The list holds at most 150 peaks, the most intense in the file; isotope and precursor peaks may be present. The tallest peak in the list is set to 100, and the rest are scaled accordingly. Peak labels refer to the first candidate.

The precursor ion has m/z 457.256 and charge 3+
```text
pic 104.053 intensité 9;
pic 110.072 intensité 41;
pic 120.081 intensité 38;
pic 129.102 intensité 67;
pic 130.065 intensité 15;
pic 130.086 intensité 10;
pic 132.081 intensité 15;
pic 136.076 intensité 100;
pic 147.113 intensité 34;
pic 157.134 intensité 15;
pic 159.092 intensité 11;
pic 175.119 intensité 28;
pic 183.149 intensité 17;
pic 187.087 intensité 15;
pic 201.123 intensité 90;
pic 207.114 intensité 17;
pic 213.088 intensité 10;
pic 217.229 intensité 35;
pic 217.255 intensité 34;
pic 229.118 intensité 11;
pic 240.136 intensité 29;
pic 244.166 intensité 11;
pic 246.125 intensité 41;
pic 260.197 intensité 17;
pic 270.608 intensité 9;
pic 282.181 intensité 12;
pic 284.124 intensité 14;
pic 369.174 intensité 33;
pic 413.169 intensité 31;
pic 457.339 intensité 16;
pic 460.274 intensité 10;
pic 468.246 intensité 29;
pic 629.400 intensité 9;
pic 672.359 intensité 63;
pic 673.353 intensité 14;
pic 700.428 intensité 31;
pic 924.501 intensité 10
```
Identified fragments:
- y_1, 147.113
- y_2, 260.197
- y_4, 460.274
- y_6, 672.359
- b_2, 229.118
- y_1-H2O, 129.102
- y_1-NH3, 130.086
- b_4-H2O, 369.174
- b_5-H2O, 468.246
- a_2, 201.123
- int. PDA, 284.124
- int. PDAE, 413.169
Possible peptides: {"DIGTVVLPDAELK": 0.90}
Formula: C61H104N14O21

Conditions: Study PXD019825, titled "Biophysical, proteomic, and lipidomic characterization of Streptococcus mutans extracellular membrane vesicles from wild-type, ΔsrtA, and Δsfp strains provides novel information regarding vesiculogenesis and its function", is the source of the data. The biological source of the sample is Streptococcus mutans serotype C. Experimental condition: material: cytoplasmic membrane; medium: Terleckyj defined medium; genotype: srtA deletion. Digestion: trypsin. What were the spectra measured on? Q Exactive HF.